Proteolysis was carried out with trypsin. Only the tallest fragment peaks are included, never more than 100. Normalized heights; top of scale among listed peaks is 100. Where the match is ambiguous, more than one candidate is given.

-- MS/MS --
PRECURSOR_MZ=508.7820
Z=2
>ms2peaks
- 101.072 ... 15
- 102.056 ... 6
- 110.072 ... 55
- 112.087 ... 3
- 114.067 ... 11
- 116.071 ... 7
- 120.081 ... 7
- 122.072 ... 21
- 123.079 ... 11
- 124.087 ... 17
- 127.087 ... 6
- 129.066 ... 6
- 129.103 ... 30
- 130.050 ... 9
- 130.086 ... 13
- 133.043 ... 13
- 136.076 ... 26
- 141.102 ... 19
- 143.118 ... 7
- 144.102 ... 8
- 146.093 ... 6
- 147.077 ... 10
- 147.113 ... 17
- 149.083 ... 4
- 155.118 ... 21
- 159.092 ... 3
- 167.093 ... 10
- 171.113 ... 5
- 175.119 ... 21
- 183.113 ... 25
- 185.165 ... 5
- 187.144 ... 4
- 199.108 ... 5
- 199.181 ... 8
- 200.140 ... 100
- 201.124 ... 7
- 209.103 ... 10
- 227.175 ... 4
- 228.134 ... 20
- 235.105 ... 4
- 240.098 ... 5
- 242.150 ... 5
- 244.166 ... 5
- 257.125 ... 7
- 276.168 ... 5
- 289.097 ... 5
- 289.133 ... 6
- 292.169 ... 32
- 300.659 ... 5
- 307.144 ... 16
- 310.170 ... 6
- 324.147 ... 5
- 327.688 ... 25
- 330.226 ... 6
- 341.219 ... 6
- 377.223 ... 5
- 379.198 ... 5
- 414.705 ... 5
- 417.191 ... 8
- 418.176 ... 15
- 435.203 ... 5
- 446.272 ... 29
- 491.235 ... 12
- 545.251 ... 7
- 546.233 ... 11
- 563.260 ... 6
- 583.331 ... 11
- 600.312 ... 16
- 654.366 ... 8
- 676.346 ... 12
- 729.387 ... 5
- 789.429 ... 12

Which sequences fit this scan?
1. INLIQEMR, high

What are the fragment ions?
* 175.12 = y1 +R
* 435.20 = y3 +EM
* 563.26 = y4 +Q
* 676.35 = y5 +I
* 789.43 = y6 +L
* 228.13 = b2 +IN
* 341.22 = b3 +L
* 289.13 = y2-NH3
* 417.19 = y3-H2O
* 418.18 = y3-NH3
* 545.25 = y4-H2O
* 546.23 = y4-NH3
* 200.14 = a2
* 101.07 = imm(Q)
* 102.06 = imm(E)
* 112.09 = imm(R-NH3)